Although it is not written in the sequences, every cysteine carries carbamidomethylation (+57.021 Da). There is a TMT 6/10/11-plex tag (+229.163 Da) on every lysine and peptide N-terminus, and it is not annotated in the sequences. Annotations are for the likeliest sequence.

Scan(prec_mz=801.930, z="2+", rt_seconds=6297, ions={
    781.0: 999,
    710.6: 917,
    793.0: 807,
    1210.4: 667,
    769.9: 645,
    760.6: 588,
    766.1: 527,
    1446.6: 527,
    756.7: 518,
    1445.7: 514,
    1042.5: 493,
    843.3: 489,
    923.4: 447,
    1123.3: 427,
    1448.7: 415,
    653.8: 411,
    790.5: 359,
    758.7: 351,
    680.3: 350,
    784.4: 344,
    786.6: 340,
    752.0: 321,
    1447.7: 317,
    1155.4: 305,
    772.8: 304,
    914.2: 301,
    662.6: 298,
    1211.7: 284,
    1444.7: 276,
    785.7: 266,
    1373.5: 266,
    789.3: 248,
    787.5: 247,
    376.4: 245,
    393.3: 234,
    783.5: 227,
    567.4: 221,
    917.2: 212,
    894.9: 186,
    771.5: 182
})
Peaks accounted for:
760.6	y6
923.4	y7
1123.3	y9
1210.4	y10
393.3	b1
567.4	b3
680.3	b4
843.3	b5
914.2	b6
1042.5	b7
1155.4	b8
793.0	prec-H2O++
Interpretation: YSSLYAQLCLR (prob. 0.99)
Elemental formula: C69[13C]4H116N17[15N]O20S
Calculated mass: 1601.8439 Da
Share of listed intensity explained: 33%
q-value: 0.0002
Source protein: Eukaryotic translation initiation factor 4 gamma 2 (EIF4G2, P78344)
Protein's organism: Homo sapiens

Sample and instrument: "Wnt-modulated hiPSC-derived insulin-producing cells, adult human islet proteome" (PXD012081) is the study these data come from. Organism(s): Homo sapiens. The sample: run type: fraction series; material: hiPSC-derived pancreatic endocrine cells and adult pancreatic islets (mixed in TMT pool); extract: basic pH reversed-phase peptide fraction. Cleavage enzyme: trypsin. Spectra were recorded on Orbitrap Fusion using CID fragmentation. Fragments were measured at unit resolution, so match them within 0.5 m/z.